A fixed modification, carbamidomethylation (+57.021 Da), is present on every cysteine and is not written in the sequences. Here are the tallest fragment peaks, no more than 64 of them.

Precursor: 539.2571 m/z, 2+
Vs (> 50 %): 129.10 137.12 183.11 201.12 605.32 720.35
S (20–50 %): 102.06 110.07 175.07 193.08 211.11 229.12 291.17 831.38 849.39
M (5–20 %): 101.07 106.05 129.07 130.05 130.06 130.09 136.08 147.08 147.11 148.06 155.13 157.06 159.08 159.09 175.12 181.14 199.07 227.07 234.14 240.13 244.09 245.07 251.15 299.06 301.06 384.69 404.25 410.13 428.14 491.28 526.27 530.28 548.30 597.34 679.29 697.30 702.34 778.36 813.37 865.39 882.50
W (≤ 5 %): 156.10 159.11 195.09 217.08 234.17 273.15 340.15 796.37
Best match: EVEN[+0.9840]GGSLGSK (confident)
Elemental formula: C43H72N12O20
Precursor mass error: +1.0 ppm
Bond coverage: 9 of 10
Source protein: Pyruvate kinase PKM (PKM, P14618)
Position in protein: 196-206
Protein's organism: Homo sapiens
Precursor neutral mass: 1076.500 Da
Stretches of unproven order: E1-V2
Fragment assignments: 102.06 -> a1, 129.10 -> y1-H2O, 130.09 -> y1-NH3, 147.11 -> y1, 201.12 -> a2, 211.11 -> b2-H2O, 217.08 -> internal-EN[+0.9840]-CO, 227.07 -> internal-EN[+0.9840]-H2O, 229.12 -> b2, 234.14 -> y2, 245.07 -> internal-EN[+0.9840], 273.15 -> y3-H2O, 291.17 -> y3, 340.15 -> b3-H2O, 404.25 -> y4, 491.28 -> y5, 548.30 -> y6, 605.32 -> y7, 702.34 -> y8-H2O, 720.35 -> y8, 831.38 -> y9-H2O, 849.39 -> y9

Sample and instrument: organism=Homo sapiens. Conditions of this sample: material: cell lysate; method: SILAC, Q Exactive; silac pair: MCF-10A vs MCF-7. The spectra were recorded with HCD fragmentation.